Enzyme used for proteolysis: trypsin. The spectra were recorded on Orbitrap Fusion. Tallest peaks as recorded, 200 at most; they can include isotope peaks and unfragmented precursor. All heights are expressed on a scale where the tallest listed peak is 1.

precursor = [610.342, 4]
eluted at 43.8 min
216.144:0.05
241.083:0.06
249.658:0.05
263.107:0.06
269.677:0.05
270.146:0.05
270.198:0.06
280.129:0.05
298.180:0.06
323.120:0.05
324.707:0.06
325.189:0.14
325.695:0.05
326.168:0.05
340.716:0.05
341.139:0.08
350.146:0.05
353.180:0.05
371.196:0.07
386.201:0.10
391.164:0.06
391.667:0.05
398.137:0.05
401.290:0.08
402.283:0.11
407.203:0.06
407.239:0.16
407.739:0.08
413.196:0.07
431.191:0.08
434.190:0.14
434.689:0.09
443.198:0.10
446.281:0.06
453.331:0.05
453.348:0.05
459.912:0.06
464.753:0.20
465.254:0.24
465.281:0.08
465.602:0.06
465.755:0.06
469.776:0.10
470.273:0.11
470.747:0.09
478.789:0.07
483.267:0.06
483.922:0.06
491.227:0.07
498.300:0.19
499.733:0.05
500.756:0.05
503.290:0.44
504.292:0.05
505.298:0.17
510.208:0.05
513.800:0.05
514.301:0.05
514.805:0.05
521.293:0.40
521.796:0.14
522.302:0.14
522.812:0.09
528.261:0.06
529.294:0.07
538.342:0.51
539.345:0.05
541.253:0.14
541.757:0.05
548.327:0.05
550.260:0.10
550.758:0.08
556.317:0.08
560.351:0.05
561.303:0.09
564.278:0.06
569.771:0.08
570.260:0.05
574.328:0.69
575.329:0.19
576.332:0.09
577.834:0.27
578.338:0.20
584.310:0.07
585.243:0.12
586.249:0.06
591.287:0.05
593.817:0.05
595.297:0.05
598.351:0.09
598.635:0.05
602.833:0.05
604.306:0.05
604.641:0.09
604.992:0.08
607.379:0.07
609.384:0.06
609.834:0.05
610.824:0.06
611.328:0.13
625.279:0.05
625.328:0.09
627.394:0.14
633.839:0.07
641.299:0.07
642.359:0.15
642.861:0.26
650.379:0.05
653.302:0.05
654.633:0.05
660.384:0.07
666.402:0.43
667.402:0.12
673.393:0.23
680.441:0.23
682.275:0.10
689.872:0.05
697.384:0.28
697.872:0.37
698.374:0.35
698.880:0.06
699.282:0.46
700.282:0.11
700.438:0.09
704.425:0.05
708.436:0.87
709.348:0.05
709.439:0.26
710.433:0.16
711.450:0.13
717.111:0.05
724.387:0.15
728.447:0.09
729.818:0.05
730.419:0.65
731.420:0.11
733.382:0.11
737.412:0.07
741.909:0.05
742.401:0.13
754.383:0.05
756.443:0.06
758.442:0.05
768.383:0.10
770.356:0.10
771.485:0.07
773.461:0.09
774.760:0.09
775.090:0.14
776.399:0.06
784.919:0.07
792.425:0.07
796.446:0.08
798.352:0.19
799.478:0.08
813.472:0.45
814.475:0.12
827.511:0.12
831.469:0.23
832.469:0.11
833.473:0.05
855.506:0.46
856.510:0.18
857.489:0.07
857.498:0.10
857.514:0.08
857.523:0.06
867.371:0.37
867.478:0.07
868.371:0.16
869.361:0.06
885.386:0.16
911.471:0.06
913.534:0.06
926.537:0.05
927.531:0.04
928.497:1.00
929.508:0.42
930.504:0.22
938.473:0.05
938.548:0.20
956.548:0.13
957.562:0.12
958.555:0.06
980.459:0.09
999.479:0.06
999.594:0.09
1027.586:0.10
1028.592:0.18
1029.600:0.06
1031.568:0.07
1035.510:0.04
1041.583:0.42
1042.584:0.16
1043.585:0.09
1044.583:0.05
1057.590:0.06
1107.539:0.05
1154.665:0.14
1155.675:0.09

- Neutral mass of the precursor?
  2437.339 Da, the result of (m/z minus 1.00728) times 4.

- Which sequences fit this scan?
  VEIRPLFTAQEIIDFQHLIR, near certain, 99%

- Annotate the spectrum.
  y7 at 928.497; b6 at 708.436; y4 at 538.342; b7 at 855.506; y6 at 813.472; y5 at 666.402; y8 at 1041.583; y7 M+1 at 929.508; y8^2 at 521.293; y11-NH3^2 at 697.872; y11-NH3^2 M+1 at 698.374; y11-H2O^2 at 697.384; y9^2 at 577.834; b6 M+1 at 709.439; b11^2 at 642.861; y7^2 M+1 at 465.254; a6 at 680.441; y7 M+2 at 930.504; y7^2 at 464.753; y9^2 M+1 at 578.338; b8-H2O at 938.548; b4 at 498.300; b7 M+1 at 856.510; b9-H2O^2 at 505.298; y6^2 at 407.239; y8 M+1 at 1042.584; y10^2 at 642.359; y5-NH3^2 at 325.189; y8^2 M+1 at 521.796; y8^2 M+2 at 522.302; y9 at 1154.665; b8 at 956.548; y5 M+1 at 667.402; a7 at 827.511; y6 M+1 at 814.475; b8-NH3^2 at 470.273; y12-NH3^2 at 733.382; b9 at 1027.586; b8-H2O^2 at 469.776; a9 at 999.594; y8 M+2 at 1043.585; y9 M+1 at 1155.675; b7 M+2 at 857.514; y6-NH3 at 796.446; y3 at 401.290; y6^2 M+1 at 407.739; y18^3 at 737.412; y13^2 at 792.425; b11-H2O^2 at 633.839; b8^2 at 478.789; y7-NH3 at 911.471; y7^2 M+2 at 465.755; b5^2 at 298.180; y11-NH3^2 M+2 at 698.880; y4 M+1 at 539.345; y12^2 at 741.909; b9^2 M+1 at 514.805; y4^2 at 269.677; b4^2 at 249.658; b9^2 at 514.301; y8 M+3 at 1044.583
Probable second peptide in the scan: HNFGENVSLTGVAGGTIR, charge 3, m/z 610.31; its peaks: y5 at 503.290; y6 at 574.328; b5 at 585.243; y7 at 673.393; b6 at 699.282; y8 at 730.419; b7 at 798.352; y9 at 831.469; b8 at 885.386